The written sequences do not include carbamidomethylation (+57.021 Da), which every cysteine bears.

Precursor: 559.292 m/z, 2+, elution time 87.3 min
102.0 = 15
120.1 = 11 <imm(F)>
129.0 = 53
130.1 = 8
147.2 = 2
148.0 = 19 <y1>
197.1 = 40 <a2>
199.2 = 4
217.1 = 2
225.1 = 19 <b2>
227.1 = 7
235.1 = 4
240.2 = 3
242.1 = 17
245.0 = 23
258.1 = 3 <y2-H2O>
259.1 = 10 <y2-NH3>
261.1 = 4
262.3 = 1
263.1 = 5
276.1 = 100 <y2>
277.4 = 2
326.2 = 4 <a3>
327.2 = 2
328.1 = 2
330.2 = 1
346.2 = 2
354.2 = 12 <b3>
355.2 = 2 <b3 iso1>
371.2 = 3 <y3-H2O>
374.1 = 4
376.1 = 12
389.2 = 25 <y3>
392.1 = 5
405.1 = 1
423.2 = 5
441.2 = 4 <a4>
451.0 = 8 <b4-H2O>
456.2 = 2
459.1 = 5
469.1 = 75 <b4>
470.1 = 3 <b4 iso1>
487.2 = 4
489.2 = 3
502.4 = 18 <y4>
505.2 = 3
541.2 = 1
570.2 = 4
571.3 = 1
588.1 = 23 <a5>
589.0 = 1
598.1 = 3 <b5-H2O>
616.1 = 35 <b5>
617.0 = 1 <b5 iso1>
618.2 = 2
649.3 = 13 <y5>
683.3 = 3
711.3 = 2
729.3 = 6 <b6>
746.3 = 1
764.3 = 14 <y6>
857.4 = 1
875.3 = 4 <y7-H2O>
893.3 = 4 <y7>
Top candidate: (-17.03)-QLEDFLIKE (0.99)
Elemental formula: C52H80N10O17
Share of listed intensity explained: 68%
Bonds covered: 7 of 8

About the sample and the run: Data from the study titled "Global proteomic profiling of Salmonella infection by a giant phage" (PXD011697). The sample derives from Salmonella phage SPN3US. Sample conditions: material: cells; medium: M9CA medium with glucose. Digestion enzyme: trypsin. Mass spectrometer: Orbitrap Fusion Lumos. Fragment masses are of low resolution, good to about 0.5 m/z.